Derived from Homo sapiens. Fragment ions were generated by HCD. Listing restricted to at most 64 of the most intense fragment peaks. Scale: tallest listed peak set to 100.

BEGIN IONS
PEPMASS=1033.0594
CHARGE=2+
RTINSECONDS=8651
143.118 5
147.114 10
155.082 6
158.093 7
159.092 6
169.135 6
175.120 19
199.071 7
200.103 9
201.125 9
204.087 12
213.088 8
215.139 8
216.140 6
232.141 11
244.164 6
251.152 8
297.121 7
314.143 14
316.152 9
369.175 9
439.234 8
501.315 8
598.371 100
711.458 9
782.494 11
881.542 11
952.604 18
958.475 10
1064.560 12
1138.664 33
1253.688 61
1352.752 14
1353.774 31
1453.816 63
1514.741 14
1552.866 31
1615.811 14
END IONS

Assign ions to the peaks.
y(6) 598.37, y(15) 1453.82, y(13) 1253.69, y(12) 1138.66, y(16) 1552.87, y(1) 175.12, y(10) 952.60, y(14) 1352.75, y(8) 782.49, y(2) 232.14, y(9) 881.54, b(2) 200.10, int(VT) 201.13, y(7) 711.46, int(TVD) 316.15, y(5) 501.32, y(1)-NH3 158.09

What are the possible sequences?
1. AQGQQVTVDGEAVALPVAVGR [99%]

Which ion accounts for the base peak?
Assignment for m/z 598.371: y(6), i.e. the last 6 residues (PVAVGR), charge 1+.

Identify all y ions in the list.
y1, y2, y5, y6, y7, y8, y9, y10, y12, y13, y14, y15 and y16.

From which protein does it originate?
IgGFc-binding protein (FCGBP, Q9Y6R7), residues 4922 to 4942.